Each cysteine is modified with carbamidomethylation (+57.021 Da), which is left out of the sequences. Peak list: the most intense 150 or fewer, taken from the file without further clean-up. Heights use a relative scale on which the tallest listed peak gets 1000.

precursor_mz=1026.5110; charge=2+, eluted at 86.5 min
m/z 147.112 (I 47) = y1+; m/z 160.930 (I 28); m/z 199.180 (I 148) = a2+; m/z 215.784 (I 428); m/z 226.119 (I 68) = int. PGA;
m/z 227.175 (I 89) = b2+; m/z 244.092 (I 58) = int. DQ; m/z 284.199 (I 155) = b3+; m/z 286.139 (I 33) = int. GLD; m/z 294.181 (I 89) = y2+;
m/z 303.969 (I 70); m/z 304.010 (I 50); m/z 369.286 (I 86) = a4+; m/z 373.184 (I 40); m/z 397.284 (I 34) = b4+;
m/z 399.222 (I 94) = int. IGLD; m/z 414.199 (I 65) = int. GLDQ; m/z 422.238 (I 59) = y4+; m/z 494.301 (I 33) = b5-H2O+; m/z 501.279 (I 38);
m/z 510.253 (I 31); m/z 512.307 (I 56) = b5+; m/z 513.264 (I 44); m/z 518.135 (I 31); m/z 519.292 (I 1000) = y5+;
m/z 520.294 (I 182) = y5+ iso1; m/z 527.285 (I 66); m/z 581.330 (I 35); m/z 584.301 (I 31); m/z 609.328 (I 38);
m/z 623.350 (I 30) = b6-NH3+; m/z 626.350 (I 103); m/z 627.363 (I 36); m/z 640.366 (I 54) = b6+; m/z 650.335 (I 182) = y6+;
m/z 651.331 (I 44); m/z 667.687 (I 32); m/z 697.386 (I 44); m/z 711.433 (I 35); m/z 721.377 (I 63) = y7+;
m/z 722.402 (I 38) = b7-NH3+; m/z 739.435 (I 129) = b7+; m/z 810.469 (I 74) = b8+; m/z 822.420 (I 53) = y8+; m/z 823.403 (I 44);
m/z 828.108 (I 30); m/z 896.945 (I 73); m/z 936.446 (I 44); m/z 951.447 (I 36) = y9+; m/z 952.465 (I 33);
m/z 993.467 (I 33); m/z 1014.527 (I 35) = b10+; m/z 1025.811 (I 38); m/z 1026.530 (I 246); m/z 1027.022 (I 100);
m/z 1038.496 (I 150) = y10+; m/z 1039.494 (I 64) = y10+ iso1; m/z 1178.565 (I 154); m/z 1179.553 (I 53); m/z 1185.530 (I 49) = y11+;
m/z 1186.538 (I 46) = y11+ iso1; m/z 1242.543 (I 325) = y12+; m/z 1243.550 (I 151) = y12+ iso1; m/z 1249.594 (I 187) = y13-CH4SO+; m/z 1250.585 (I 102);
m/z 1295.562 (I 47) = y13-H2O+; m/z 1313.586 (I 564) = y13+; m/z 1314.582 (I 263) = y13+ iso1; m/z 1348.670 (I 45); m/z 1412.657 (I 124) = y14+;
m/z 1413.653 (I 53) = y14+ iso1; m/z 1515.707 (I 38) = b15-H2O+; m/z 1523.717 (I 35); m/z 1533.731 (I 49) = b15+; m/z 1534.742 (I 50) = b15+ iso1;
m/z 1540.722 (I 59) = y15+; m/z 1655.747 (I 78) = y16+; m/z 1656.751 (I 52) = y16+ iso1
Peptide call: IIGLDQVAGM[+15.9949]SETAMPGAFK
Conf.: almost certain
Alternatives: none
PTMs: oxidation on M10
Elemental formula: C89H146N22O29S2
Theoretical neutral mass: 2051.0067 Da
Precursor error: +0.3 ppm
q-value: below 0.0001
Species: Bos taurus
Precursor neutral mass: 2051.007 Da

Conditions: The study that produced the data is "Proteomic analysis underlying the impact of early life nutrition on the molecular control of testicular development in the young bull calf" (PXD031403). Derived from Bos taurus. Sample conditions: material: testes parenchyma. Protein cleavage by trypsin. Acquisition: HCD on Q Exactive.